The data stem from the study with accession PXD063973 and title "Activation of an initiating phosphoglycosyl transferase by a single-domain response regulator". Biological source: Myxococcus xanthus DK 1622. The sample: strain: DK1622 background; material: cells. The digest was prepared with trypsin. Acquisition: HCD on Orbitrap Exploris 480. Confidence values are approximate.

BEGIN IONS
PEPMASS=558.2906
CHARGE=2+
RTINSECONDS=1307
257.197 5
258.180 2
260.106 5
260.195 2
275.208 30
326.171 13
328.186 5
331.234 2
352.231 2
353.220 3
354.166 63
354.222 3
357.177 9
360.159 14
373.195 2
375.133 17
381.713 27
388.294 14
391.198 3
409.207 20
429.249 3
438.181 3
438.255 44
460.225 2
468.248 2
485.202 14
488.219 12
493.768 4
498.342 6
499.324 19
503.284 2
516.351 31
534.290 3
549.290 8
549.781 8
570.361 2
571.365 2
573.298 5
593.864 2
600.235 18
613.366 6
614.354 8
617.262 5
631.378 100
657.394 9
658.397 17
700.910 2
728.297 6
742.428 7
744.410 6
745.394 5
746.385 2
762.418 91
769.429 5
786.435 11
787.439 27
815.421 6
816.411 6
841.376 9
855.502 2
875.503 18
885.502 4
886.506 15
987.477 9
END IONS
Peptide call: [Gln->pyro-Glu]-QELMDQLKK, near certain, 99%
Formula: C48H82N12O16S
Share of listed intensity explained: 75%
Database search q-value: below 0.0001
Protein's organism: Myxococcus xanthus
Neutral mass: 1114.567 Da
Assigned peaks: y2-H2O 257.197, y2-NH3 258.180, y2 275.208, a3 326.171, b3 354.166, DQL internal 357.177, LMD internal 360.159, MDQ internal 375.133, y6++ 381.713, y3 388.294, y7-H2O++ 429.249, y7++ 438.255, b4 485.202, LMDQ internal 488.219, y8-H2O++ 493.768, y4-H2O 498.342, y4-NH3 499.324, y4 516.351, prec-H2O++ 549.290, prec-NH3++ 549.781, b5 600.235, y5-H2O 613.366, y5-NH3 614.354, y5 631.378, b6 728.297, y6-H2O 744.410, y6-NH3 745.394, y6 762.418, b7 841.376, y7 875.503